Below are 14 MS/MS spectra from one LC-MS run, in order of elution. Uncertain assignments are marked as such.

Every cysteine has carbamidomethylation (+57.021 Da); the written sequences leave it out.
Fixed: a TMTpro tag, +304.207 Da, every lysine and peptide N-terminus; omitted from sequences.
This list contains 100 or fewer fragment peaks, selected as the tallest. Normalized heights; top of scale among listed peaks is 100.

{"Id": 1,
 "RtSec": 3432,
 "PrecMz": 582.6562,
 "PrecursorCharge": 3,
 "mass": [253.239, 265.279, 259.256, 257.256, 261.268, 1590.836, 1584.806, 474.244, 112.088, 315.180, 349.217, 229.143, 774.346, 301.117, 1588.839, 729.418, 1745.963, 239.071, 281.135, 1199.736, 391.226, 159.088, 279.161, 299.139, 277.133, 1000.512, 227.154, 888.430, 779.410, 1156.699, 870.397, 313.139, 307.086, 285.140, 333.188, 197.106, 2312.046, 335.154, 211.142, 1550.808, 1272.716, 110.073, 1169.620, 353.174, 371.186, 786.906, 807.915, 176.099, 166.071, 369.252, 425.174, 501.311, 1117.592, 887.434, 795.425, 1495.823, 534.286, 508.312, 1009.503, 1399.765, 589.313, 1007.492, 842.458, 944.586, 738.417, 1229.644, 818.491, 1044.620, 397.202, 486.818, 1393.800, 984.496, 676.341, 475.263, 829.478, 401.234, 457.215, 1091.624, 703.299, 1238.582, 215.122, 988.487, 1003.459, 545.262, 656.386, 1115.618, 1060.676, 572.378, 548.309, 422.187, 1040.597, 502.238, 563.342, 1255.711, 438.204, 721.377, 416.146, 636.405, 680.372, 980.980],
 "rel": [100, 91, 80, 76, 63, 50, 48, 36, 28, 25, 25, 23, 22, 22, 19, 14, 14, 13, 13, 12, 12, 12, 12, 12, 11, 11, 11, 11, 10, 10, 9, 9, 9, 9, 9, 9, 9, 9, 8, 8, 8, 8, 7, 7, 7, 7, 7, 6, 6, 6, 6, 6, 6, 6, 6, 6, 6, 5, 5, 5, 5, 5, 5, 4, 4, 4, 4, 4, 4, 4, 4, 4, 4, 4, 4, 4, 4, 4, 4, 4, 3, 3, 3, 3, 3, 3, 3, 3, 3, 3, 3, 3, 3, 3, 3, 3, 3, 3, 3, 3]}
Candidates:
  GRVEIIANDQGNR - 55%
Fragment annotation: y4 = 474.244; immonium R-17 = 112.088; y7 = 774.346; b11^2 = 729.418; parent = 1745.963; y9 = 1000.512; y8-17 = 870.397; b9 = 1272.716; b2-17 = 501.311; y8 = 887.434; b6^2 = 486.818; y4-17 = 457.215; y6 = 703.299; b9-17 = 1255.711

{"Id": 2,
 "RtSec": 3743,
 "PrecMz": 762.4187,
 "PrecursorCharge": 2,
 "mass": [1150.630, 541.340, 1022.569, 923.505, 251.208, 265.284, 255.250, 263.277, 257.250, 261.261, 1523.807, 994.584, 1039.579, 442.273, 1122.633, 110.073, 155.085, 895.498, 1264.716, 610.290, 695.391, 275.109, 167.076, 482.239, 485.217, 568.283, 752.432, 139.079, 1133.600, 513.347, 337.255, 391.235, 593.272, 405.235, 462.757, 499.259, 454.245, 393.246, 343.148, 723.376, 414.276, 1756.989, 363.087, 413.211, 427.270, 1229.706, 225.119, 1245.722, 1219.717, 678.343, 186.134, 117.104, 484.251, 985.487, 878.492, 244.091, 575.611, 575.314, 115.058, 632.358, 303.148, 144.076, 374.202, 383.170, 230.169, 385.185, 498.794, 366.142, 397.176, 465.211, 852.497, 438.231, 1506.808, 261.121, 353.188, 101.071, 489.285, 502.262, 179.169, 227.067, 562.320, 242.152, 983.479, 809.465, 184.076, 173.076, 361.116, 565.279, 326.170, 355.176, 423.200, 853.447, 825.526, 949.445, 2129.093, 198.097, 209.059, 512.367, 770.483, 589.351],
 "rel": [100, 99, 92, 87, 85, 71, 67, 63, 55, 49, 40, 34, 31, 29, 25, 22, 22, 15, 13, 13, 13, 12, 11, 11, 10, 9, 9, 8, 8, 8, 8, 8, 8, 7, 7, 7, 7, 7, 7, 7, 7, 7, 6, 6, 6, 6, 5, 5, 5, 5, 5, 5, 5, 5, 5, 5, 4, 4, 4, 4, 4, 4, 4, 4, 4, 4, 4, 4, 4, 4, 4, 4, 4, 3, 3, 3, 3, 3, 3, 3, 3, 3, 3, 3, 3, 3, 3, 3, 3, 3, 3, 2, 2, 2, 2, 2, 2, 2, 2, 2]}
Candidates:
  HVPGGGNVQIQN - 99%
Share of listed intensity explained: 39%; Bond coverage: 8 of 11
Fragment annotation: b9 = 1150.630; b2 = 541.340; b8 = 1022.569; b7 = 923.505; b1 = 442.273; a9 = 1122.633; immonium H = 110.073; internal PGGGNV = 482.239; b5 = 752.432; b9-17 = 1133.600; a2 = 513.347; b6^2 = 405.235; a1 = 414.276; b10-18 = 1245.722; y4-18 = 484.251; y2-17 = 244.091; b10^2 = 632.358; y3 = 374.202; internal PGGGN = 383.170; y2 = 261.121; immonium Q = 101.071; y4 = 502.262; y10 = 983.479; b6 = 809.465

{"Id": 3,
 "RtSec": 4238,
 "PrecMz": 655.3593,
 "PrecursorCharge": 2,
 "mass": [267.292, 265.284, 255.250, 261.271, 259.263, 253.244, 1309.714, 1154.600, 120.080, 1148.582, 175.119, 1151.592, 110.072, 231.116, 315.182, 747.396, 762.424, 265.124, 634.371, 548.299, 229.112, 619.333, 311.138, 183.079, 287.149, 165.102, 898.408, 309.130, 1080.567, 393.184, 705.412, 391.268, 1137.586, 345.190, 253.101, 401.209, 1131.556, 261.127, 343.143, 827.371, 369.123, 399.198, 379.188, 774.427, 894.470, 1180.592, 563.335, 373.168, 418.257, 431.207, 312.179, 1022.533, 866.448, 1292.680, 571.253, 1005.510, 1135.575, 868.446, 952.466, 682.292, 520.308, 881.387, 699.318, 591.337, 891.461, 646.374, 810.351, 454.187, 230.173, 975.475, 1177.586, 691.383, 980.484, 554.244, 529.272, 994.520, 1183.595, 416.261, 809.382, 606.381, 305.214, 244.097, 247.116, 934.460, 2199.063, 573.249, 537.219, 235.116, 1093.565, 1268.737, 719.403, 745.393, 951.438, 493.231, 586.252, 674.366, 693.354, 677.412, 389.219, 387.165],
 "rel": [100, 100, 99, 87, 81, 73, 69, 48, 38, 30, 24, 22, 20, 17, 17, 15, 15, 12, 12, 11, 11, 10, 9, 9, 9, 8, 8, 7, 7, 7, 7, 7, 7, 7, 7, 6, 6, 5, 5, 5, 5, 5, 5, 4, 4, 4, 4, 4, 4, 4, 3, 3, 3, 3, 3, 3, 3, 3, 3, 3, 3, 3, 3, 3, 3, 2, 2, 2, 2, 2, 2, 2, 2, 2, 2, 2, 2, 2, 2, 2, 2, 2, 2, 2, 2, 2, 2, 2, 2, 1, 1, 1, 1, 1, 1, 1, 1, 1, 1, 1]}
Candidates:
  NEAQFQIR - 90%
Share of listed intensity explained: 19%; Bond coverage: 7 of 7
Fragment annotation: parent = 1309.714; immonium F = 120.080; y1 = 175.119; b4 = 747.396; y6 = 762.424; b2 = 548.299; b3 = 619.333; a1 = 391.268; b5 = 894.470; y4 = 563.335; b6 = 1022.533; b6-17 = 1005.510; a2 = 520.308; a3 = 591.337; y7 = 891.461; y5 = 691.383; a6 = 994.520; y3 = 416.261; whole tag = 305.214; a4 = 719.403; y6-17 = 745.393; y5-17 = 674.366

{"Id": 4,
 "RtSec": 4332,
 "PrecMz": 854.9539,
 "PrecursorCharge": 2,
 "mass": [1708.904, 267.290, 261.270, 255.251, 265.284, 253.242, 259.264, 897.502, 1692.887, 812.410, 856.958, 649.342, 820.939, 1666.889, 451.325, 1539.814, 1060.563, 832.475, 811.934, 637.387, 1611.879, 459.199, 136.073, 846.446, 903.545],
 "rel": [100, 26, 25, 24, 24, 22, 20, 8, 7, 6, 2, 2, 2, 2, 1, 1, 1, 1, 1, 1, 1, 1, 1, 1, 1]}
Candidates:
  DTQYPYGEK - 80%
Fragment annotation: parent = 1708.904; y5 = 897.502; b4 = 812.410; b3 = 649.342; y1 = 451.325; y6 = 1060.563; y3 = 637.387; immonium Y = 136.073; parent-17^2 = 846.446

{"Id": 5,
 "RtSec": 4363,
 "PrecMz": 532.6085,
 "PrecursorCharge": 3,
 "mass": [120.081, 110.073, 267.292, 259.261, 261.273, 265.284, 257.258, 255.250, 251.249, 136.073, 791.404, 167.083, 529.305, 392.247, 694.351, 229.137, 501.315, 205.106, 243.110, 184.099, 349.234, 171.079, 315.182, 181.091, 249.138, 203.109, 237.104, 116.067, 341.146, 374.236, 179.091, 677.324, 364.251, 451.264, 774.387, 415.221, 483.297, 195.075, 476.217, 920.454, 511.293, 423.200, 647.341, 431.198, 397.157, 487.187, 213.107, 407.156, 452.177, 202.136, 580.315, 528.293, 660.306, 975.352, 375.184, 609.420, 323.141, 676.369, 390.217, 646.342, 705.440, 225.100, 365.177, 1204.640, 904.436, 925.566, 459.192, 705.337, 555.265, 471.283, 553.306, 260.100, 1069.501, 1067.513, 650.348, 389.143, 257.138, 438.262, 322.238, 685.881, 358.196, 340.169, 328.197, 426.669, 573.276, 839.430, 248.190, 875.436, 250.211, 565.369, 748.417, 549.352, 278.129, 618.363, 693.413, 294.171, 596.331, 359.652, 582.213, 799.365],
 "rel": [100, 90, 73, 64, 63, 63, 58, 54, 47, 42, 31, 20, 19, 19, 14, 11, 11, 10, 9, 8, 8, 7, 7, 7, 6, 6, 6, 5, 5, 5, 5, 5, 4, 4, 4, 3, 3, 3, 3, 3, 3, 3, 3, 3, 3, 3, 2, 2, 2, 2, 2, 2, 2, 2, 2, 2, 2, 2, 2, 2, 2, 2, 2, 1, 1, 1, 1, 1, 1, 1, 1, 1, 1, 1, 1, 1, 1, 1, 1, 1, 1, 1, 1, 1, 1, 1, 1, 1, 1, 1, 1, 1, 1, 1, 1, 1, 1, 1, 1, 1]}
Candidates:
  SHFEPNEYIR - 85%
Share of listed intensity explained: 36%; Bond coverage: 7 of 9
Fragment annotation: immonium F = 120.081; immonium H = 110.073; immonium Y = 136.073; y6 = 791.404; b2 = 529.305; b1 = 392.247; y5 = 694.351; a2 = 501.315; internal EPN = 341.146; y5-17 = 677.324; a1 = 364.251; y3 = 451.264; y6-17 = 774.387; y7 = 920.454; b2-18 = 511.293; internal NEY = 407.156; y4 = 580.315; b3 = 676.369; y8 = 1067.513; internal NEY-18 = 389.143; b7^2 = 573.276

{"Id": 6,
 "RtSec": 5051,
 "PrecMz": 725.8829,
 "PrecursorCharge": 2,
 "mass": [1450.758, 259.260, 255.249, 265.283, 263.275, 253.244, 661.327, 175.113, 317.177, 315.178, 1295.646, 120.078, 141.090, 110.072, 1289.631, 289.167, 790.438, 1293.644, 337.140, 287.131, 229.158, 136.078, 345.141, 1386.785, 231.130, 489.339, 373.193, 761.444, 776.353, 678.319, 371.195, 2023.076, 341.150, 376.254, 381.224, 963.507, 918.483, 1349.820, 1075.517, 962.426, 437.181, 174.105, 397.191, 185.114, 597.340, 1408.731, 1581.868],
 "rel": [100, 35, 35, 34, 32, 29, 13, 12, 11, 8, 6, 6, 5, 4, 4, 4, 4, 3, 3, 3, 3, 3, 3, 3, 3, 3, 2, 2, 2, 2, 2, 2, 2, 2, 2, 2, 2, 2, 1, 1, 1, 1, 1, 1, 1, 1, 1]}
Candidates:
  AIWDTAGQER - 75%
Fragment annotation: parent = 1450.758; y6 = 661.327; b4 = 790.438; y2-17 = 287.131; b2 = 489.339; y7 = 776.353; b1 = 376.254; y9 = 1075.517; y8 = 962.426

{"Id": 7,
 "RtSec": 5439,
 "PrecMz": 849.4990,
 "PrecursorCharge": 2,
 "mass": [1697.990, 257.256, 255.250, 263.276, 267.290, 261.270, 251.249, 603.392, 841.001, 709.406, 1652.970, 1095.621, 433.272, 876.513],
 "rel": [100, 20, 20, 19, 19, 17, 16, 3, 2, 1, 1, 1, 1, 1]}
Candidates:
  QAVTATLEEK - 90%
Share of listed intensity explained: 48%; Bond coverage: 4 of 9
Fragment annotation: parent = 1697.990; parent-17^2 = 841.001; y3 = 709.406; y7 = 1095.621; b1 = 433.272; b6 = 876.513

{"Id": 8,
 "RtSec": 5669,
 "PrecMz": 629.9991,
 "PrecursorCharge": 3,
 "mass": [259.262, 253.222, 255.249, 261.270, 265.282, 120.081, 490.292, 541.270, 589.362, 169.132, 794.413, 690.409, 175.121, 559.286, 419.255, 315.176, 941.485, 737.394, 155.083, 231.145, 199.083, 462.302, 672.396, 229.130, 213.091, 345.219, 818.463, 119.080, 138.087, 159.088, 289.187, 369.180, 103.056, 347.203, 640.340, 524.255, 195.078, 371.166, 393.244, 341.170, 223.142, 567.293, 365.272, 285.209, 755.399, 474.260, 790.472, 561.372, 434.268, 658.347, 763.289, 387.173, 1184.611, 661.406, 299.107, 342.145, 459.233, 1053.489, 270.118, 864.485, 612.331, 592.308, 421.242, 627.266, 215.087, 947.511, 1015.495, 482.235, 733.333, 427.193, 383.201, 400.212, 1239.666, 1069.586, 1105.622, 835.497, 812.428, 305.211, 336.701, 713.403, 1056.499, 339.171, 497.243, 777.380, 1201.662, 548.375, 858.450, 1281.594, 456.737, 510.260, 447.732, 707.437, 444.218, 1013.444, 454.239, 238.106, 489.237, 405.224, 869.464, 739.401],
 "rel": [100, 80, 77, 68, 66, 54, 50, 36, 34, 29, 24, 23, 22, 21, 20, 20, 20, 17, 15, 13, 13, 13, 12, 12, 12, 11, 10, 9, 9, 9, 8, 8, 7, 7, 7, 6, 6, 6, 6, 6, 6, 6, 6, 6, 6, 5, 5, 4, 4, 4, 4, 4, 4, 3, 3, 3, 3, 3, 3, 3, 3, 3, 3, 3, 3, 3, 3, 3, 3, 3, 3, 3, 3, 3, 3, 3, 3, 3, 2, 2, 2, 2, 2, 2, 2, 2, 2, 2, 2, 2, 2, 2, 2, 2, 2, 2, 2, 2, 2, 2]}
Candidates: not identified

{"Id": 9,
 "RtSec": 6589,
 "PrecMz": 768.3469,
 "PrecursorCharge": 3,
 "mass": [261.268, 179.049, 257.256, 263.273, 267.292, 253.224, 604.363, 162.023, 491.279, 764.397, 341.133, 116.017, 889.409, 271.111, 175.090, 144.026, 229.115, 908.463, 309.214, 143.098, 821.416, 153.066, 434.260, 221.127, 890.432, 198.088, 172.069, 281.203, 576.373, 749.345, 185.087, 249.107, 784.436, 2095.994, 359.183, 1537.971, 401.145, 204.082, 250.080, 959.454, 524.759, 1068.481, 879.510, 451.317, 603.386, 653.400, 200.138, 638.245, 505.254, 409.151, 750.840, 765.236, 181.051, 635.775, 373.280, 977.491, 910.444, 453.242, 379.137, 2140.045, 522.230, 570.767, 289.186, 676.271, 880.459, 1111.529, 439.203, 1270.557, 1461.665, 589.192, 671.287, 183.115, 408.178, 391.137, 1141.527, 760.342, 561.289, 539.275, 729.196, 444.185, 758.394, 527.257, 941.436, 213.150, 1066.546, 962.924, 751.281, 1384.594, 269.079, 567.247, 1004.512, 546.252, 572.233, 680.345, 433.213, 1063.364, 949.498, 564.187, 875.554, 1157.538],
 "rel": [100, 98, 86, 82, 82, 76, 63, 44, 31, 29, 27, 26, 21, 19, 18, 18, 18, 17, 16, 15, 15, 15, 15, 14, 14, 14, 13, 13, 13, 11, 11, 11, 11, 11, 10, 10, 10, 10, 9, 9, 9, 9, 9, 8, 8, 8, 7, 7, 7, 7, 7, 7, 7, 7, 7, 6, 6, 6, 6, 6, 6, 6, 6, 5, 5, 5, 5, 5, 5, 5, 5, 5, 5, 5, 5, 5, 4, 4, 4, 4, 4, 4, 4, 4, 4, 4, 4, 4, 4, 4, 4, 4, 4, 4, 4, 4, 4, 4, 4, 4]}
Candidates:
  EGICGSCAMNINGGNTLAC - 99%
Share of listed intensity explained: 20%; Bond coverage: 9 of 18
Fragment annotation: y1 = 179.049; b3 = 604.363; b2 = 491.279; b4 = 764.397; b5 = 821.416; b1 = 434.260; b6-18 = 890.432; a3 = 576.373; b7 = 1068.481; b9 = 1270.557; b10 = 1384.594

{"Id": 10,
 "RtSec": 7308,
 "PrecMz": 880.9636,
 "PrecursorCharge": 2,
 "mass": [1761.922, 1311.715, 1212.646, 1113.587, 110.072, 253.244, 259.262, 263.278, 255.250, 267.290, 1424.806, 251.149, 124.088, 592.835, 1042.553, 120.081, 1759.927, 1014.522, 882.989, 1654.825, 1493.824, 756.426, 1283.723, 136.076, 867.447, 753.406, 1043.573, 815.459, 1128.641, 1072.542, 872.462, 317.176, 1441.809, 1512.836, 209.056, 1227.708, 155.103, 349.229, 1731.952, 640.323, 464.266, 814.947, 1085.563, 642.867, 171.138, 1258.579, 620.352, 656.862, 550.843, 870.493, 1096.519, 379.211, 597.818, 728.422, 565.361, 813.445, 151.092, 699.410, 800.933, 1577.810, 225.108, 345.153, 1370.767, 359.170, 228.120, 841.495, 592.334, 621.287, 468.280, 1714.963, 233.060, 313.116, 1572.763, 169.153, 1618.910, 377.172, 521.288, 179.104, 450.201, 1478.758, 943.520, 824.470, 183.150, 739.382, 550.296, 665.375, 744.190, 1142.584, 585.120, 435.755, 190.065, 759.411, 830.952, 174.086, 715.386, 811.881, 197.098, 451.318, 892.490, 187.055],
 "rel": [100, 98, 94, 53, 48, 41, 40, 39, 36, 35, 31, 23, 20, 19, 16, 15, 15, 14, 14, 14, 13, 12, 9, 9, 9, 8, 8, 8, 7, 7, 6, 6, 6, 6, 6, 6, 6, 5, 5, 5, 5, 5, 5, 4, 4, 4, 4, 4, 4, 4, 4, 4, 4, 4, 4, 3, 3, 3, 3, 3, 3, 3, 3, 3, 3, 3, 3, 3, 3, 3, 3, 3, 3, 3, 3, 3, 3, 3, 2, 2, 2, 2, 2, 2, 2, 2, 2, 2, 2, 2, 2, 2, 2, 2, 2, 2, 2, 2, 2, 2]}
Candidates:
  DLSHIGDAVVISCA - 99%
Share of listed intensity explained: 36%; Bond coverage: 8 of 13
Fragment annotation: b10 = 1311.715; b9 = 1212.646; b8 = 1113.587; immonium H = 110.072; b11 = 1424.806; b7 = 1042.553; b12-18 = 1493.824; b12^2 = 756.426; a10 = 1283.723; parent-17^2 = 872.462; b3 = 620.352; b5 = 870.493; b9-18^2 = 597.818; y4 = 450.201

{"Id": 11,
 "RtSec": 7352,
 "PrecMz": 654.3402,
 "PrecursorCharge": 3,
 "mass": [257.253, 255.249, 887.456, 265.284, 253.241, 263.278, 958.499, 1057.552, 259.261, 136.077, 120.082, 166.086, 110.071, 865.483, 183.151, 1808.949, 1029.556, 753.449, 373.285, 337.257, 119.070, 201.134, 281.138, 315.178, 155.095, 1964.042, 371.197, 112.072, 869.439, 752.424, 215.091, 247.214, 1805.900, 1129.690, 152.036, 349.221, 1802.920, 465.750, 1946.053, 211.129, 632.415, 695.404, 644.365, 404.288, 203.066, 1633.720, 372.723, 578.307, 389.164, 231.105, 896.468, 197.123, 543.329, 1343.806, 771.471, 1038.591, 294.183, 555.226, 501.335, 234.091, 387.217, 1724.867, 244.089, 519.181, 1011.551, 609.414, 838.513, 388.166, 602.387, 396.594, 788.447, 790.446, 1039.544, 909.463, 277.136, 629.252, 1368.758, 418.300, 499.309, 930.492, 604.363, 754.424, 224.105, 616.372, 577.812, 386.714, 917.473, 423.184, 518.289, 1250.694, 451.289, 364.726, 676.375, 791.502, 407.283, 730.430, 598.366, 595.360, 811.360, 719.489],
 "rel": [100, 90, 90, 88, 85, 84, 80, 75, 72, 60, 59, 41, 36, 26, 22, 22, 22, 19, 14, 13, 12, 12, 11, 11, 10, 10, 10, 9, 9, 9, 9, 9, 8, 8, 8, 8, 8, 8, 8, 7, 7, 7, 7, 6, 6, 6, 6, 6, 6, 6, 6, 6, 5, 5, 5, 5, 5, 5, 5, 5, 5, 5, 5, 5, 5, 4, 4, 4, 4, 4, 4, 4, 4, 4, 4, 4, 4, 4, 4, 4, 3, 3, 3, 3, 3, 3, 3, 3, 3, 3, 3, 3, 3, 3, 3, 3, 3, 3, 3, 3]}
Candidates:
  THTQDAVPLTLGQEF - 90%
Share of listed intensity explained: 28%; Bond coverage: 10 of 14
Fragment annotation: b5 = 887.456; b6 = 958.499; b7 = 1057.552; immonium F = 120.082; y1 = 166.086; immonium H = 110.071; b5-18 = 869.439; b3 = 644.365; b2 = 543.329; b7-18 = 1039.544; b10 = 1368.758; a6 = 930.492; b4-18 = 754.424; a3 = 616.372; b8^2 = 577.812; b4^2 = 386.714; y3 = 423.184; b9-17 = 1250.694; b10-17^2 = 676.375

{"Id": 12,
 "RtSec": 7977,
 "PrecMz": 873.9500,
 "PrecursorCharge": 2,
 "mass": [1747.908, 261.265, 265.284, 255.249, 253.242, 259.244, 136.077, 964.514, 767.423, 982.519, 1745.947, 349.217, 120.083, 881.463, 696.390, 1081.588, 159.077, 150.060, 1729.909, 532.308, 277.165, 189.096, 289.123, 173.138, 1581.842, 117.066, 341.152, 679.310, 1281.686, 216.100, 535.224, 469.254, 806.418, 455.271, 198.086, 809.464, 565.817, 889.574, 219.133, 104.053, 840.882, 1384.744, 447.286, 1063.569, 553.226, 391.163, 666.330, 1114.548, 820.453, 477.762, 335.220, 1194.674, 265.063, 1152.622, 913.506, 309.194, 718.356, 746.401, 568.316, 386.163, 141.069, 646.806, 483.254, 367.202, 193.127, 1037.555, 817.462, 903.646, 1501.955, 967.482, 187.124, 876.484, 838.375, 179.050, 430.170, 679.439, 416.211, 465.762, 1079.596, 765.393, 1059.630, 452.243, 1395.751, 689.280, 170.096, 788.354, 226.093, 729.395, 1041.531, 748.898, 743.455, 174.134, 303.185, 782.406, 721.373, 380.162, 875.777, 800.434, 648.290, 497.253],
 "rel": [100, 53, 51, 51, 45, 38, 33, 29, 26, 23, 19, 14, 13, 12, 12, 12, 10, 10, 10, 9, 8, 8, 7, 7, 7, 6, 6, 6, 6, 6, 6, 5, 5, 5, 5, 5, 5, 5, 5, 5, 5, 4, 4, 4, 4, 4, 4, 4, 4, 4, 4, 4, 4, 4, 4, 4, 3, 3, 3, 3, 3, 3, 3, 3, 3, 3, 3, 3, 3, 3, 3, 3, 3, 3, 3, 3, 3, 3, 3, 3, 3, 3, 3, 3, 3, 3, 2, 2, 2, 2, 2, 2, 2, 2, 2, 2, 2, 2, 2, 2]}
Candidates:
  DLYANTVLSGGTTM - 99%
Share of listed intensity explained: 24%; Bond coverage: 9 of 13
Fragment annotation: immonium Y = 136.077; b6-18 = 964.514; b4 = 767.423; b6 = 982.519; b5 = 881.463; b3 = 696.390; b7 = 1081.588; y1 = 150.060; b9 = 1281.686; internal GGT = 216.100; y6-18 = 535.224; internal GGT-18 = 198.086; immonium M = 104.053; b7-18 = 1063.569; y6 = 553.226; y4-18 = 391.163; b8 = 1194.674; y8 = 765.393; b11 = 1395.751; y7-18 = 648.290

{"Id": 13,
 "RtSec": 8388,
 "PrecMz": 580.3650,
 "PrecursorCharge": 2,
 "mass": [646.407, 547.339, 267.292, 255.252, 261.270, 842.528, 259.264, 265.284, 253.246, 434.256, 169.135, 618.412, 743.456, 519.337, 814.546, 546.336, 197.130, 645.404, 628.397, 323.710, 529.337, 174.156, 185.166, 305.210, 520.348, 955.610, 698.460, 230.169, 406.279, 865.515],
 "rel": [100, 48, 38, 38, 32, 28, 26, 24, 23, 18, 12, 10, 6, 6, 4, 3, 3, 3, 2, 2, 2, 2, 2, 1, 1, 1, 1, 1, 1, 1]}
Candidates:
  EIVPVLVS - 98%
Share of listed intensity explained: 48%; Bond coverage: 6 of 7
Fragment annotation: b3 = 646.407; b2 = 547.339; b5 = 842.528; b1 = 434.256; a3 = 618.412; b4 = 743.456; b3-18 = 628.397; b6 = 955.610

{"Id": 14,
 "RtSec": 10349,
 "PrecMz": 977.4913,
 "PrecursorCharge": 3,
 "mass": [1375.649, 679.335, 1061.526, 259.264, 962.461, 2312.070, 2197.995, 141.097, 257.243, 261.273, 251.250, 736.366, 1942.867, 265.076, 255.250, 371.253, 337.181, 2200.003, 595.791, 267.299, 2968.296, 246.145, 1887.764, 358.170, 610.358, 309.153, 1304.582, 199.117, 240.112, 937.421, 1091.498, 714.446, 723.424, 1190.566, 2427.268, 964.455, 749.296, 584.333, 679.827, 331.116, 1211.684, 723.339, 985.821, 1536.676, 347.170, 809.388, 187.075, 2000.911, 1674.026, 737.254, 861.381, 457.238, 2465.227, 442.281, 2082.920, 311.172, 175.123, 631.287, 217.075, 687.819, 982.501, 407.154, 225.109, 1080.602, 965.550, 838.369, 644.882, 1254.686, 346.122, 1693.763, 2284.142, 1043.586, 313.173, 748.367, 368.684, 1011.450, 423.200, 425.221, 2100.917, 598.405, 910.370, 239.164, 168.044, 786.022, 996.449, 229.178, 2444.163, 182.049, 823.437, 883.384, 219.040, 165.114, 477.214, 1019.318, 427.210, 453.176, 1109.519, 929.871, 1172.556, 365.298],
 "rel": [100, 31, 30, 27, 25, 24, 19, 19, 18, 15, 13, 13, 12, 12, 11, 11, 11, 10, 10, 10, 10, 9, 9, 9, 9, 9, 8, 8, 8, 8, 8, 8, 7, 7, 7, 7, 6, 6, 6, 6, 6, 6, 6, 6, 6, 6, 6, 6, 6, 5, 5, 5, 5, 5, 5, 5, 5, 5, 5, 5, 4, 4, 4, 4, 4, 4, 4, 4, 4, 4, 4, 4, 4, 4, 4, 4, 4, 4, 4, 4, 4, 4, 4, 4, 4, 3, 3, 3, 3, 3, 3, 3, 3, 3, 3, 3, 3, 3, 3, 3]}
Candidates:
  DCVGPEVENACANPAAGTVILLENL - 90%
Share of listed intensity explained: 34%; Bond coverage: 8 of 24
Fragment annotation: b10 = 1375.649; b3 = 679.335; b7 = 1061.526; b6 = 962.461; b20-18 = 2312.070; b4 = 736.366; b16-17 = 1942.867; b19-17 = 2200.003; y2 = 246.145; y6 = 714.446; b8 = 1190.566; y5-17 = 584.333; b18-17 = 2100.917; b8-18 = 1172.556

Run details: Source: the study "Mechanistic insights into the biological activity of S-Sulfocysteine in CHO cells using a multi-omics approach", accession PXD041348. Species sampled: Cricetulus griseus. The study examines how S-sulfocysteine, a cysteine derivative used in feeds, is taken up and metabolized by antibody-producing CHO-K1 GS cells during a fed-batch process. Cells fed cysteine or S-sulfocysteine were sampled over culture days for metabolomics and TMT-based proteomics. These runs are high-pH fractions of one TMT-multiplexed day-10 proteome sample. Sample conditions: run type: fraction series; strain: CHO-K1 GS; material: cells; extract: tryptic peptides, high pH reversed-phase fraction; fraction: fraction 2. Protease: trypsin. Data acquired on timsTOF Pro.